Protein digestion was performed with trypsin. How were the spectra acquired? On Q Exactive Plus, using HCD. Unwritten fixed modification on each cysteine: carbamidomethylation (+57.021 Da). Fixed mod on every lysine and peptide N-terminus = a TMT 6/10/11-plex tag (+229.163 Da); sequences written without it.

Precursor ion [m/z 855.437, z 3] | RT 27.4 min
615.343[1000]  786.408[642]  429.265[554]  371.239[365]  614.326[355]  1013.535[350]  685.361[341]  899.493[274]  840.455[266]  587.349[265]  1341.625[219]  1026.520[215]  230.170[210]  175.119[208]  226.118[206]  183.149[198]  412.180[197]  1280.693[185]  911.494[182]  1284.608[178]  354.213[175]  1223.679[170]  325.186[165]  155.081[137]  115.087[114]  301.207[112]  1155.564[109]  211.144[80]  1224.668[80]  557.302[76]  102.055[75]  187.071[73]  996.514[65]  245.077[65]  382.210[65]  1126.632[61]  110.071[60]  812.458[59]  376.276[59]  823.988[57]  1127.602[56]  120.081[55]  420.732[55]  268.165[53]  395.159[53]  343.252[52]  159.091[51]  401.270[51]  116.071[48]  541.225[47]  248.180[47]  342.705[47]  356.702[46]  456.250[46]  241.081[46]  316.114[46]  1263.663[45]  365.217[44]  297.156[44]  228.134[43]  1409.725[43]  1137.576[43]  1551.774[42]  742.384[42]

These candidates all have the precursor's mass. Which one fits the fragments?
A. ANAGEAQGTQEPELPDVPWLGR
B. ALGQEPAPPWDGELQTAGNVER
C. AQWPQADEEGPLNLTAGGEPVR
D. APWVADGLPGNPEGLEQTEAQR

AQWPQADEEGPLNLTAGGEPVR, candidate C. Series b and y, matched ions: 2 for A, 2 for B, 21 for C and 2 for D.

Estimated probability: 0.99
Fragment ions: 615.343 is b3 | 786.408 is y8 | 429.265 is b2 | 371.239 is y3 | 614.326 is y6 | 1013.535 is y10 | 685.361 is y7 | 899.493 is y9 | 840.455 is b5 | 587.349 is a3 | 1341.625 is b10 | 1026.520 is b7 | 230.170 is tag ion | 175.119 is y1 | 226.118 is PQ internal | 183.149 is PL-28 internal | 412.180 is PQAD internal | 1280.693 is y13 | 911.494 is b6 | 1284.608 is b9 | 354.213 is y3-17 | 1223.679 is y12 | 325.186 is PLN internal | 155.081 is GP internal | 301.207 is b1 | 1155.564 is b8 | 211.144 is PL internal | 557.302 is y5 | 102.055 is E immonium | 187.071 is AD internal | 996.514 is y10-17 | 245.077 is DE internal | 382.210 is GPLN internal | 812.458 is a5 | 268.165 is GPL internal | 159.091 is W immonium | 401.270 is a2 | 541.225 is PQADE internal | 316.114 is ADE internal | 1263.663 is y13-17 | 297.156 is PQA internal | 228.134 is LN internal | 1409.725 is y14 | 1551.774 is b12